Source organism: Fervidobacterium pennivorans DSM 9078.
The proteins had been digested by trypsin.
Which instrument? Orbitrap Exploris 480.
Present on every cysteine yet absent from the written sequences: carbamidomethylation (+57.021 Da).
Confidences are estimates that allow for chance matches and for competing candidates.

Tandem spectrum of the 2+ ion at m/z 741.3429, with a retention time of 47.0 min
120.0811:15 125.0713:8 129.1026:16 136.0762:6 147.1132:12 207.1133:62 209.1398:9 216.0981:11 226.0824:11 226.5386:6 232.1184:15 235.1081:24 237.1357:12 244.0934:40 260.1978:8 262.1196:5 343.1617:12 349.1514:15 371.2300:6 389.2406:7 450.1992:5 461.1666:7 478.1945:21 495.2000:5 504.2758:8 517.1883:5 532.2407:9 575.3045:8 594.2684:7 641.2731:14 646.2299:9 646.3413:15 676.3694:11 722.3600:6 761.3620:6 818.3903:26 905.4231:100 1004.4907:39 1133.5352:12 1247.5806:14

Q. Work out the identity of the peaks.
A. 147.1132 y1 | 260.1978 y2 | 389.2406 y3 | 575.3045 y5 | 646.3413 y6 | 761.3620 y7 | 818.3903 y8 | 905.4231 y9 | 1004.4907 y10 | 1133.5352 y11 | 1247.5806 y12 | 235.1081 b2 | 349.1514 b3 | 478.1945 b4 | 129.1026 y1-H2O | 371.2300 y3-H2O | 461.1666 b4-NH3 | 207.1133 a2 | 450.1992 a4 | 216.0981 internal-NE-CO | 226.0824 internal-NE-H2O | 244.0934 internal-NE | 262.1196 internal-FN | 343.1617 internal-NEV | 120.0811 imm. F

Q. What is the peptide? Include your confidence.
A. SFNEVSGDAADEIK
ID confidence: almost certain
Next best: n/a